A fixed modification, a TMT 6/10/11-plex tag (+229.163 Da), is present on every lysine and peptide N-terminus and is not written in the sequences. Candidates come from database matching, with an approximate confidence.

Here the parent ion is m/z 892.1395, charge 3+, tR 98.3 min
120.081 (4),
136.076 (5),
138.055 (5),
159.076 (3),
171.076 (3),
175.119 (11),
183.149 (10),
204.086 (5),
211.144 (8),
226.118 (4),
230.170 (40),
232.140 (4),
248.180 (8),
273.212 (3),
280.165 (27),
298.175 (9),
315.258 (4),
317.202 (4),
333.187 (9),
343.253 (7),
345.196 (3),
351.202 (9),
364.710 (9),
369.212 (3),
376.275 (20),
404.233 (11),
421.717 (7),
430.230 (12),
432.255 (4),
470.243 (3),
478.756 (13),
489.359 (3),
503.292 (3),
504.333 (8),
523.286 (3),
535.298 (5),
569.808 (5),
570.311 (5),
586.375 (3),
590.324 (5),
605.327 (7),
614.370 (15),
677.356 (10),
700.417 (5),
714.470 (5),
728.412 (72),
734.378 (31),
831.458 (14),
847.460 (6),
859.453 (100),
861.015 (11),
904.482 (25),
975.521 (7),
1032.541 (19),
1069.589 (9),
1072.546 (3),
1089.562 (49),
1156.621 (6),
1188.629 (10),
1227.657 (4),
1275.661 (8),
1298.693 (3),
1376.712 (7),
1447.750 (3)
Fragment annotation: 859.453 [b6+], 728.412 [b5+], 1089.562 [y13+], 230.170 [intact tag], 734.378 [y8+], 280.165 [internal-SPL-H2O], 904.482 [y10+], 1032.541 [y12+], 614.370 [b4+], 831.458 [a6+], 175.119 [y1+], 404.233 [b2+], 1188.629 [y14+], 183.149 [internal-PL-CO], 677.356 [y7+], 298.175 [internal-SPL], 1069.589 [b8+], 333.187 [y3+], 1275.661 [y15+], 211.144 [internal-PL], 975.521 [y11+], 1376.712 [y16+], 1156.621 [b9+], 847.460 [y9+], 700.417 [a5+], 590.324 [y6+], 317.202 [b1+], 232.140 [y2+], 1227.657 [b10+], 432.255 [y4+], 1298.693 [b11+], 1447.750 [y17+], 503.292 [y5+], 586.375 [a4+], 159.076 [internal-SA], 369.212 [internal-PLSA], 1072.546 [y13-NH3+]
Rank 1: SSPLNMPLSAATSVGGAGIGSSAVTGR - 0.99
Modified residues: only the fixed ones; Precursor error: +0.3 ppm; Explained intensity: 76%; Bonds covered: 24 of 26; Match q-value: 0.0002; From protein: Breast carcinoma-amplified sequence 3 homolog (rudhira, Q8SY41); Position in protein: 848-874; Taxon: Drosophila melanogaster; Measured neutral mass: 2673.397 Da

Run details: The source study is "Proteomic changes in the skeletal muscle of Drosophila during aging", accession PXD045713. The sample was sourced from Drosophila melanogaster. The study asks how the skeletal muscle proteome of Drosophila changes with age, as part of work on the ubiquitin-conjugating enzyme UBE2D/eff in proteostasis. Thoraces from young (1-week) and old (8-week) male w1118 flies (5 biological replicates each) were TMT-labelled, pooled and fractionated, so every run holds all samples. Sample details: run type: fraction series; strain: w1118; material: thorax (skeletal muscle), male; mixed conditions: age 1 week and 8 weeks; fraction: 1. Protein digestion was performed with trypsin. The measurements used Orbitrap Fusion as the mass spectrometer and HCD for fragmentation.